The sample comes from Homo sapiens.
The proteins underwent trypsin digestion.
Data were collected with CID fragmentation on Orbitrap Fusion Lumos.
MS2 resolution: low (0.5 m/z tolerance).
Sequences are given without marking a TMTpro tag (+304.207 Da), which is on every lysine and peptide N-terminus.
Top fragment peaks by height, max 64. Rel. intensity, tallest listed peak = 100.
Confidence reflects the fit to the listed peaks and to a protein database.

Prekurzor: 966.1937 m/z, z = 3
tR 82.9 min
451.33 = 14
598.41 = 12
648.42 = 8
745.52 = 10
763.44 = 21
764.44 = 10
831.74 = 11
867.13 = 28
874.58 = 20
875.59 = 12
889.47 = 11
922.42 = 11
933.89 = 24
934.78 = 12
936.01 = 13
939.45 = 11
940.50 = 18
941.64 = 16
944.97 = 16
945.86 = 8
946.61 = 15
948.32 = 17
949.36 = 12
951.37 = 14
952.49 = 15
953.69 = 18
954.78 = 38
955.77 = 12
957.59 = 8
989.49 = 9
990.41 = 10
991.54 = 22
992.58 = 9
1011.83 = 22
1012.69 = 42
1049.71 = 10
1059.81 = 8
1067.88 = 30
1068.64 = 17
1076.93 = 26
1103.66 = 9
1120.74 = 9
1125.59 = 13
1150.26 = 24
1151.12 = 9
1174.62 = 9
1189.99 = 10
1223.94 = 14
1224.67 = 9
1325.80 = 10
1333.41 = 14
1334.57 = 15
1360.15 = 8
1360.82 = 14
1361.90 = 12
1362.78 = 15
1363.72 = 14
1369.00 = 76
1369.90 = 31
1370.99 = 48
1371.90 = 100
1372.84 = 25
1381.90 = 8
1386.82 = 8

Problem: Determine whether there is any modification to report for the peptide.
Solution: No modifications to list.

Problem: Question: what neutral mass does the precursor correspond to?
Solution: First m/z − 1.00728, then × 3: 2895.559 Da.

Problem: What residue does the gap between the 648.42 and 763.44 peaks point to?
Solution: It works out to 115.02, which fits aspartate (D) (residue mass 115.03).

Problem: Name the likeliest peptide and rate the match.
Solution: TIEDLDENQLKDEFFK
Match probability: 0.99

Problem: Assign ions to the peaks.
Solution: y1 (451.33), y2 (598.41), b3 (648.42), y3 (745.52), b4 (763.44), b4+i (764.44), y4 (874.58), y4+i (875.59), y10^2 (953.69), b11^2 (954.78), y5 (989.49), b6 (991.54), b6+i (992.58), y12^2 (1067.88), b13^2 (1076.93), b7 (1120.74), y13^2 (1125.59), b14^2 (1150.26), y14^2 (1189.99), b15^2 (1223.94), b9 (1362.78), b9+i (1363.72)

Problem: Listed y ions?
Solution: y1, y2, y3, y4, y5, y10, y12, y13 and y14.